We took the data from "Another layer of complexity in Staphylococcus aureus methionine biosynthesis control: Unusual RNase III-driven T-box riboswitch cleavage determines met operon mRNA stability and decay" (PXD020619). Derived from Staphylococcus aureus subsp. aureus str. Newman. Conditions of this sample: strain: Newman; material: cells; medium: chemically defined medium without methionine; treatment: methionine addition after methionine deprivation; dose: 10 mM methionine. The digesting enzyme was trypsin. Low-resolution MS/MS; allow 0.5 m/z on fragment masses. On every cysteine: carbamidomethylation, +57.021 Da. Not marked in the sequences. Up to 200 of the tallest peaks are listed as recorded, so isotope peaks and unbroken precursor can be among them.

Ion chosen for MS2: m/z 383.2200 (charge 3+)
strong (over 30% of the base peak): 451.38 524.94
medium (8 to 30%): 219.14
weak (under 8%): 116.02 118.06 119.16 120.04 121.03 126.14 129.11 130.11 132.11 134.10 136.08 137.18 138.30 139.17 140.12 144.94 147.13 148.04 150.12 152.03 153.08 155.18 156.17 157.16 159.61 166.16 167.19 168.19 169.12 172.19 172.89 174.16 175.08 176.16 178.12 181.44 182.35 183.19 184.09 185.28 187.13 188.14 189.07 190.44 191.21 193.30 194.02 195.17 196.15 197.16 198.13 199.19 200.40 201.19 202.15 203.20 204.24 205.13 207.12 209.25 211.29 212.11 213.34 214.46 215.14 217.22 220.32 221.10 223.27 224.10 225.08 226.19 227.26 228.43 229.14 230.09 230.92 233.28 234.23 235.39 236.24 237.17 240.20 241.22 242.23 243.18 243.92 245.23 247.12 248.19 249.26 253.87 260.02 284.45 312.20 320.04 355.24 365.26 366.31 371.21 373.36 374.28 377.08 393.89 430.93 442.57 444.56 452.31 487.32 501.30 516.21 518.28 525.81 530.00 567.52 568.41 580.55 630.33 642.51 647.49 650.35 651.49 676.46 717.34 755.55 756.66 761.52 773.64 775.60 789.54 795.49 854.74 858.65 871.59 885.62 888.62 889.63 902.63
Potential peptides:
1. VFDREQLLK (99%)
Mods: none
Theoretical neutral mass: 1146.6397 Da
Cleavages seen: 3 of 8
Peak identities:
393.89 y6^2
451.38 y7^2 +D
524.94 y8^2 +F
247.12 b2 +VF
219.14 a2
120.04 immonium F